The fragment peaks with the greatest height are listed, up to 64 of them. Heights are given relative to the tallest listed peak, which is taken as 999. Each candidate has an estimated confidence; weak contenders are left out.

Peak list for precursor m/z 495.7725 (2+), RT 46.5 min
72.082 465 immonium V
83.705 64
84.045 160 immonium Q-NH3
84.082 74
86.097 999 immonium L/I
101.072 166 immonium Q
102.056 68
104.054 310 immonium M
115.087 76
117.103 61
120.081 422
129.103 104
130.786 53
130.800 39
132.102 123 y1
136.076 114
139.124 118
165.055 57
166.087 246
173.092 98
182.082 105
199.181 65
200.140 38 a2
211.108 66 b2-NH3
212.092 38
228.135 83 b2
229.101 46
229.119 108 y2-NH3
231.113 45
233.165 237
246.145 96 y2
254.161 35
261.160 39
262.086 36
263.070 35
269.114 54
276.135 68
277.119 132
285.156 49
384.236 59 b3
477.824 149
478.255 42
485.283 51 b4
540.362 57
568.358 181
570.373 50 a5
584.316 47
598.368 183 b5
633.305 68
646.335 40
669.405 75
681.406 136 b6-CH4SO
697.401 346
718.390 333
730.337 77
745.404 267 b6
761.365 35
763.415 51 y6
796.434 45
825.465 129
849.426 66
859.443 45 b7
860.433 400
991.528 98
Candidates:
  VQRTLM[Oxidation]NL	near certain
Mass error: -2.4 ppm
Share of listed intensity explained: 42%
Bond coverage: 6 of 7
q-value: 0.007
Source protein: Transgelin-2 (TAGLN2, P37802)
Position in protein: 125-132
Neutral mass: 989.530 Da

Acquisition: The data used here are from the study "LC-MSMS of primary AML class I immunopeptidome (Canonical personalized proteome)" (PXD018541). The sample was sourced from Homo sapiens. The peptides under study were measured in the absence of a protease digestion step. Instrument | Q Exactive HF.